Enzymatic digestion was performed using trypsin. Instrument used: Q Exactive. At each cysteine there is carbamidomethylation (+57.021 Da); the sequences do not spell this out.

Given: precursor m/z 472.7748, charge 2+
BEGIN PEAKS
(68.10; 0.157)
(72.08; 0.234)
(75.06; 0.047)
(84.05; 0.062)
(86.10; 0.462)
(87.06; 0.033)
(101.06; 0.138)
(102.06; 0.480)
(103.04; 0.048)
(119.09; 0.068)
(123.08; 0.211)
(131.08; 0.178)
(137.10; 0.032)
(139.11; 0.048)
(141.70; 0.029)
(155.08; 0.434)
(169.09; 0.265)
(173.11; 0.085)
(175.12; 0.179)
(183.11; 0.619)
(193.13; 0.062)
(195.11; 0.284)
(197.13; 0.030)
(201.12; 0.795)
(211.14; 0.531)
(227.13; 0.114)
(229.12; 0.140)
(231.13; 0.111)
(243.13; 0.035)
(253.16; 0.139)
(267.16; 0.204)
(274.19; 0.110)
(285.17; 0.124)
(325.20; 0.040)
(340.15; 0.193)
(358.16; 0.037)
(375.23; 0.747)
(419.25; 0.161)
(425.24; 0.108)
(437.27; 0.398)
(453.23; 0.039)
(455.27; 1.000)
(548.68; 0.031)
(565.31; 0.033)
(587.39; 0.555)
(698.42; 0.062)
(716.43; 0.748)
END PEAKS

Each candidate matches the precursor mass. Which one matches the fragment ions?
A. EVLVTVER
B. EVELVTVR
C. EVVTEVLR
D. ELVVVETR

Best fit: B
b and y ions that find a matching peak: 3 for A, 7 for B, 3 for C and 2 for D.

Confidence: 98%
Fragment annotation: 175.12 y1 | 274.19 y2 | 375.23 y3 | 587.39 y5 | 716.43 y6 | 229.12 b2 | 358.16 b3 | 698.42 y6-H2O | 340.15 b3-H2O | 453.23 b4-H2O | 102.06 a1 | 201.12 a2 | 243.13 int. EL | 72.08 Imm-V | 84.05 Imm-E-H2O | 86.10 Imm-L/I